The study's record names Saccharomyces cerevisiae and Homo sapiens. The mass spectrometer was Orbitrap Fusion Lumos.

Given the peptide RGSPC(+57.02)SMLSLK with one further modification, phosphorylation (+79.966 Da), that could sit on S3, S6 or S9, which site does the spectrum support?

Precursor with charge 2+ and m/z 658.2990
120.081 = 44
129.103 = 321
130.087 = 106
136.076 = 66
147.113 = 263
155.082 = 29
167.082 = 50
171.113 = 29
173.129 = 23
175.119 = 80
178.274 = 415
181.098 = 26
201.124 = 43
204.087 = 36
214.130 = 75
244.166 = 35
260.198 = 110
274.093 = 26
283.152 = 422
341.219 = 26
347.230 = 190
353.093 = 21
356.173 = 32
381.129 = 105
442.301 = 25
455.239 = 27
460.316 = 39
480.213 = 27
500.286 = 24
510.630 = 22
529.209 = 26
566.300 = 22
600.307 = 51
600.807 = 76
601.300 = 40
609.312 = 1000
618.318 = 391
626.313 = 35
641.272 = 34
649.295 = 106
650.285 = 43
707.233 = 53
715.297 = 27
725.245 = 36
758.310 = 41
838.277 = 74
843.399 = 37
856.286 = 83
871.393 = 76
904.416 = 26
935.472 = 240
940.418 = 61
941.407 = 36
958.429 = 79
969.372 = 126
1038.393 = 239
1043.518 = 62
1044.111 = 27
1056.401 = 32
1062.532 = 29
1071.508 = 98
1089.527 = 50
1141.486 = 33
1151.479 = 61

The modification is placed on S3, which gives RGS(+79.97)PC(+57.02)SMLSLK. The signal assigned to b3 at 381.129 and y8 at 935.472 is compatible with S3 and not with S6. Placement on S3 fits y3 at 347.230, y8 at 935.472 and b8 at 969.372; placement on S9 does not.

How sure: 99%
Fragment ions: p-H3PO4++ at 609.31, b3-H3PO4 at 283.15, y1-H2O at 129.10, y1 at 147.11, y8 at 935.47, b9-H2O at 1038.39, y3 at 347.23, b8 at 969.37, y2 at 260.20, p-H2O++ at 649.30, y1-NH3 at 130.09, b3 at 381.13, b10-H3PO4 at 1071.51, b7 at 856.29, b9-H3PO4 at 958.43, b8-H3PO4 at 871.39, b2 at 214.13, b7-H2O at 838.28, b10-H2O at 1151.48, b6-H2O at 707.23, internal-LS at 201.12, b7-H3PO4 at 758.31, y4 at 460.32, b6 at 725.25, y10-H2O at 1141.49, b9 at 1056.40, y4-H2O at 442.30, internal-LS-CO at 173.13